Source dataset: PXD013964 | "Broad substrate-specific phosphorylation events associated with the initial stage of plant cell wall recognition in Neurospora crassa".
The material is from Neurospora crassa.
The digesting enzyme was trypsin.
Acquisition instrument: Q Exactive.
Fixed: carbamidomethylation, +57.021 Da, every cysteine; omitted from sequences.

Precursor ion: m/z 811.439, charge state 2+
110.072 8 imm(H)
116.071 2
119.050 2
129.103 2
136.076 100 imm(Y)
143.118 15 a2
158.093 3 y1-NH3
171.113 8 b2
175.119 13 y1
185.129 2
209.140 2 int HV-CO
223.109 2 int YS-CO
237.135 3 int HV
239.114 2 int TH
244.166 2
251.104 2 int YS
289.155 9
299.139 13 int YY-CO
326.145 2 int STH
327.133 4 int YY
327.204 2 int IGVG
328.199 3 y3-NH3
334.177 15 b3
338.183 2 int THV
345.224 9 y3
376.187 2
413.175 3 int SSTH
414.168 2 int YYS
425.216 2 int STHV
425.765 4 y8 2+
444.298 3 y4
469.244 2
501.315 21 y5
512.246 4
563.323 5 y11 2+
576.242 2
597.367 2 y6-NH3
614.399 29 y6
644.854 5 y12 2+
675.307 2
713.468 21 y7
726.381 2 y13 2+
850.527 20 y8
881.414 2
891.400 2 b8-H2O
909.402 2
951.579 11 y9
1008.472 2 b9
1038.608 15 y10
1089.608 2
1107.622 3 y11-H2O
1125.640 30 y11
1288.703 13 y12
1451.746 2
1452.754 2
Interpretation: GLYYSSTHVIGVGIR
Probability correct: 99%
Other possibilities: none in contention
Mods: none; Chemical formula: C74H116N20O21; Calculated monoisotopic mass: 1620.8624 Da; Matched intensity: 91%; Bond coverage: 12 of 14; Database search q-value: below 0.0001; Measured neutral mass: 1620.863 Da